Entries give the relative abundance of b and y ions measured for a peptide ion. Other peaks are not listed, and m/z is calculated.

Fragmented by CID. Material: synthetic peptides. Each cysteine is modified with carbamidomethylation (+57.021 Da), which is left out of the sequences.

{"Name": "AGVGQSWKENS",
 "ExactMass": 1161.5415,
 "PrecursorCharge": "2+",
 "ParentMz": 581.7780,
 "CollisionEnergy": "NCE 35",
 "mass_to_charge": [220.0928, 228.1343, 285.1557, 332.1585, 349.1354, 413.2143, 439.7038, 468.2145, 472.2352, 477.2303, 500.2463, 517.7487, 529.2567, 546.2595, 663.3097, 686.3256, 750.3417, 814.4206, 878.4003, 935.4218, 943.4632, 1057.5061],
 "int": [900, 1100, 1000, 200, 500, 2900, 200, 500, 1000, 3401, 1801, 3799, 10000, 1000, 3799, 1600, 5898, 1700, 1100, 3999, 2900, 200],
 "assignment": ["y2+", "b3+", "b4+", "y5++", "y3+", "b5+", "y7++", "y8++", "b9++", "y4+", "b6+", "y9++", "b10++", "y10++", "y5+", "b7+", "y6+", "b8+", "y7+", "y8+", "b9+", "b10+"]}

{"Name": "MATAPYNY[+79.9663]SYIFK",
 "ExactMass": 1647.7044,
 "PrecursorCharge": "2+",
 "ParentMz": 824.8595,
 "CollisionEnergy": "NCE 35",
 "mass_to_charge": [294.1812, 304.1326, 375.1697, 407.2653, 570.3286, 589.2519, 635.2858, 637.7783, 657.3607, 673.2969, 723.8207, 749.3287, 759.3392, 900.3903, 1014.4332, 1177.4966, 1242.4537, 1274.5493, 1345.5864, 1355.5377, 1446.6342, 1502.6062],
 "int": [300, 400, 500, 100, 100, 200, 100, 8799, 300, 3701, 1801, 100, 400, 400, 700, 500, 100, 10000, 700, 300, 100, 200],
 "assignment": ["y2+", "b3+", "b4+", "y3+", "y4+", "y8++", "b6+", "y9++", "y5+", "y10++", "y11++", "b7+", "y12++", "y6+", "y7+", "y8+", "b10+", "y9+", "y10+", "b11+", "y11+", "b12+"]}

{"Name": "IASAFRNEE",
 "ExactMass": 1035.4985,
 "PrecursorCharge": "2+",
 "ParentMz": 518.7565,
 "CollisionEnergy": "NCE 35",
 "mass_to_charge": [148.0604, 185.1284, 272.1605, 277.1030, 323.6872, 343.1976, 347.6614, 380.7086, 383.1799, 391.1460, 426.6960, 445.2299, 462.2145, 490.2660, 547.2471, 646.3671, 694.3155, 760.4100, 765.3526, 852.3846, 889.4526, 923.4218],
 "int": [521, 1875, 729, 417, 208, 521, 208, 312, 208, 521, 2291, 2396, 1354, 1562, 1459, 1459, 5625, 625, 1666, 10000, 1771, 1042],
 "assignment": ["y1+", "b2+", "b3+", "y2+", "b6++", "b4+", "y5++", "b7++", "y6++", "y3+", "y7++", "b8++", "y8++", "b5+", "y4+", "b6+", "y5+", "b7+", "y6+", "y7+", "b8+", "y8+"]}

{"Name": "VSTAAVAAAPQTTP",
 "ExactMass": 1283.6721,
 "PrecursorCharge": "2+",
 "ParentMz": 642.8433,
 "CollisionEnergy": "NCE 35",
 "mass_to_charge": [318.1660, 430.2296, 529.2980, 543.2773, 600.3351, 614.3144, 671.3723, 685.3515, 742.4094, 756.3887, 855.4570, 967.5208, 1068.5684, 1169.6161],
 "int": [200, 400, 8101, 3501, 1200, 6299, 3999, 800, 3601, 10000, 300, 300, 400, 3101],
 "assignment": ["y3+", "b5+", "b6+", "y5+", "b7+", "y6+", "b8+", "y7+", "b9+", "y8+", "y9+", "b11+", "b12+", "b13+"]}

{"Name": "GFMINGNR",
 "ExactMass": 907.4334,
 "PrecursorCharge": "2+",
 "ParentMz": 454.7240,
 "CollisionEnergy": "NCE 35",
 "mass_to_charge": [175.1190, 205.0972, 289.1619, 336.1376, 346.1833, 352.6790, 426.2133, 460.2263, 563.2646, 573.3104, 620.2861, 704.3508, 734.3290],
 "int": [400, 2100, 400, 6899, 3501, 7700, 800, 5601, 1200, 10000, 200, 6401, 100],
 "assignment": ["y1+", "b2+", "y2+", "b3+", "y3+", "y6++", "y7++", "y4+", "b5+", "y5+", "b6+", "y6+", "b7+"]}

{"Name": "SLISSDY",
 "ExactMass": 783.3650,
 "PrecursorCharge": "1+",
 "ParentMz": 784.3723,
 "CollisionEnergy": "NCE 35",
 "mass_to_charge": [297.1081, 314.2074, 384.1401, 401.2395, 471.1722, 488.2715, 584.2562, 603.2985],
 "int": [1500, 2000, 500, 2500, 6001, 1300, 5098, 10000],
 "assignment": ["y2+", "b3+", "y3+", "b4+", "y4+", "b5+", "y5+", "b6+"]}

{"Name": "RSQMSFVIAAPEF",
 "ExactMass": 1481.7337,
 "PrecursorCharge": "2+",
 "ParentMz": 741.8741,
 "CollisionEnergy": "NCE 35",
 "mass_to_charge": [369.1736, 392.1816, 463.2187, 475.2498, 503.2395, 510.7684, 534.2559, 546.2869, 590.2715, 594.8134, 647.3399, 659.3347, 836.4083, 893.4767, 949.4924, 1020.5295, 1091.5667],
 "int": [100, 5698, 1500, 200, 200, 400, 700, 700, 200, 200, 900, 600, 1200, 200, 2700, 2500, 10000],
 "assignment": ["b6++", "y3+", "y4+", "b8++", "b4+", "b9++", "y5+", "b10++", "b5+", "b11++", "y6+", "b12++", "b7+", "y8+", "b8+", "b9+", "b10+"]}

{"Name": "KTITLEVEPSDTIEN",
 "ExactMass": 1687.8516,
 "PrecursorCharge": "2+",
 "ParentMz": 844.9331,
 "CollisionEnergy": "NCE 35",
 "mass_to_charge": [262.1034, 343.2340, 375.1874, 444.2816, 476.2351, 557.3657, 591.2620, 607.3192, 657.8430, 678.2941, 686.4083, 714.3850, 775.3469, 778.9063, 785.4767, 904.3894, 914.5193, 1003.4578, 1011.5721, 1098.6041, 1132.5005, 1213.6311, 1245.5845, 1314.6787, 1346.6322, 1427.7628, 1556.8054],
 "int": [300, 100, 100, 100, 200, 1200, 200, 500, 800, 200, 1300, 900, 9102, 3701, 6299, 4500, 10000, 1000, 300, 400, 1400, 700, 300, 700, 500, 3201, 200],
 "assignment": ["y2+", "b3+", "y3+", "b4+", "y4+", "b5+", "y5+", "b11++", "b12++", "y6+", "b6+", "b13++", "y7+", "b14++", "b7+", "y8+", "b8+", "y9+", "b9+", "b10+", "y10+", "b11+", "y11+", "b12+", "y12+", "b13+", "b14+"]}

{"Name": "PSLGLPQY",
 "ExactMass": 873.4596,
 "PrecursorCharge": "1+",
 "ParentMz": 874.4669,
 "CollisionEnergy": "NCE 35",
 "mass_to_charge": [310.1397, 355.1976, 407.1925, 468.2816, 520.2766, 565.3344, 577.2980, 693.3930],
 "int": [200, 1200, 10000, 3601, 400, 300, 200, 2800],
 "assignment": ["y2+", "b4+", "y3+", "b5+", "y4+", "b6+", "y5+", "b7+"]}